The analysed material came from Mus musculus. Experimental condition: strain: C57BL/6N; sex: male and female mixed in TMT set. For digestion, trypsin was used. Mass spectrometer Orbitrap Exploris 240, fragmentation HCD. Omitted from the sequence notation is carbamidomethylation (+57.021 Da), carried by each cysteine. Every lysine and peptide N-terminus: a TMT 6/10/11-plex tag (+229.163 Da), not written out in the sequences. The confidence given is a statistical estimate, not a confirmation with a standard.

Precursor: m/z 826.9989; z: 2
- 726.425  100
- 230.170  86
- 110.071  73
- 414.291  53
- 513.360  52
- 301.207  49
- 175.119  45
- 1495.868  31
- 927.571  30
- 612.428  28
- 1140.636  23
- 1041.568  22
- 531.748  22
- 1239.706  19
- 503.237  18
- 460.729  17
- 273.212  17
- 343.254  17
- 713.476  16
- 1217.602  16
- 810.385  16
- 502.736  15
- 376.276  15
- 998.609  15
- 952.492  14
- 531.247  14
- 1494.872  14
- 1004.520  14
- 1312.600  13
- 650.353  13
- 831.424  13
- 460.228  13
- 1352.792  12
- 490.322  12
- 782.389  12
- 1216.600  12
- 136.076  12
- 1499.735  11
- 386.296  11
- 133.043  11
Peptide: ALVVTVDAPVLGNR
Estimated confidence: confident
Modified residues: only the fixed ones; Matched intensity: 58%; Bond coverage: 8 of 13; Protein's organism: Mus musculus; Measured neutral mass: 1651.983 Da; Order not fixed by the main ion series: V6-D7, P9-N13
Labelled peaks: 726.425 is y7; 230.170 is cleaved tag; 414.291 is b2; 513.360 is b3; 301.207 is b1; 175.119 is y1; 927.571 is b7; 612.428 is b4; 1140.636 is y11; 1041.568 is y10; 1239.706 is y12; 273.212 is a1; 713.476 is b5; 998.609 is b8; 1352.792 is y13; 386.296 is a2
Looks chimeric with: IFCCHGGLSPDLQSMEQIR (3+), giving 490.322 is b2; 650.353 is b3; 810.385 is b4; 1004.520 is y8; 1216.600 is y10